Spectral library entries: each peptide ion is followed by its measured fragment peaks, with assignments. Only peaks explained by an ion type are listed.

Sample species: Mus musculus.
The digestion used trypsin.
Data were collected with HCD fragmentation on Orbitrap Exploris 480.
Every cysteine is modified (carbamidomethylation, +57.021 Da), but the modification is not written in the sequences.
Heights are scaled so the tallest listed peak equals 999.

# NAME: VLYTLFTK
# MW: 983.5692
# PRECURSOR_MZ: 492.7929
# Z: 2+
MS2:
- 120.081 -- 120 F immonium
- 129.102 -- 146 y(1)-H2O
- 130.086 -- 140 y(1)-NH3
- 136.076 -- 999 Y immonium
- 147.113 -- 331 y(1)
- 185.165 -- 917 a(2)
- 213.160 -- 284 b(2)
- 233.165 -- 66 internal LF-CO
- 247.107 -- 32 internal YT-H2O
- 248.160 -- 99 y(2)
- 261.160 -- 63 internal LF
- 265.118 -- 42 internal YT
- 378.203 -- 55 y(3)-NH3
- 395.230 -- 151 y(3)
- 508.315 -- 100 y(4)
- 525.271 -- 33 internal YTLF
- 609.362 -- 205 y(5)
- 754.411 -- 73 y(6)-H2O
- 772.424 -- 792 y(6)
- 885.510 -- 192 y(7)
$$$$
Probability correct: 99%